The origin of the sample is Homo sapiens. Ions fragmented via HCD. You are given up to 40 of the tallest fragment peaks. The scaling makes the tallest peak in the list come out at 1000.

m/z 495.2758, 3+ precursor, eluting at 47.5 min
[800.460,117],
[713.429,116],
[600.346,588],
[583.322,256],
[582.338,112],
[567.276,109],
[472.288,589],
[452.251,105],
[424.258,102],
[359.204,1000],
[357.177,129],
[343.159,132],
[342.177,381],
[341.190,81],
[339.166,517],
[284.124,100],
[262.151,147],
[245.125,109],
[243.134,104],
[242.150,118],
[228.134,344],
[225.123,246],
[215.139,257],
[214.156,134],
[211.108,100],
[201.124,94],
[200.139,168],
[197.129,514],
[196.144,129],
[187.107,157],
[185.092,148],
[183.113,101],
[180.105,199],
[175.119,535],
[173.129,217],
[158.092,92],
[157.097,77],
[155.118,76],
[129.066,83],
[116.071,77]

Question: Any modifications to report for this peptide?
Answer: Nope.

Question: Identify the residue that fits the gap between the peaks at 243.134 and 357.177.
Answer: The interval measures 114.043 and matches asparagine (N), residue mass 114.043.

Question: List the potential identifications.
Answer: ELNLDVSLQLPSR [almost certain, 99%]

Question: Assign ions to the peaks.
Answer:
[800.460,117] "y7",
[713.429,116] "y6",
[600.346,588] "y5",
[583.322,256] "y5-NH3",
[582.338,112] "y5-H2O",
[567.276,109] "b5-H2O",
[472.288,589] "y4",
[452.251,105] "b4-H2O",
[424.258,102] "unknown",
[359.204,1000] "y3",
[357.177,129] "b3",
[343.159,132] "internal NLD",
[342.177,381] "y3-NH3",
[341.190,81] "y3-H2O",
[339.166,517] "b3-H2O",
[284.124,100] "unknown",
[262.151,147] "y2",
[245.125,109] "y2-NH3",
[243.134,104] "b2",
[242.150,118] "internal LQ",
[228.134,344] "y4-NH3^2",
[225.123,246] "b2-H2O",
[215.139,257] "a2",
[214.156,134] "internal LQ-CO",
[211.108,100] "unknown",
[201.124,94] "internal SL",
[200.139,168] "unknown",
[197.129,514] "unknown",
[196.144,129] "unknown",
[187.107,157] "internal VS",
[185.092,148] "internal PS",
[183.113,101] "internal SL-H2O",
[180.105,199] "y3^2",
[175.119,535] "y1",
[173.129,217] "internal SL-CO",
[158.092,92] "y1-NH3",
[157.097,77] "internal PS-CO",
[155.118,76] "unknown",
[129.066,83] "unknown",
[116.071,77] "unknown"

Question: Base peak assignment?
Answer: m/z 359.204 is identified as y3, representing the last 3 residues (PSR), charge 1+.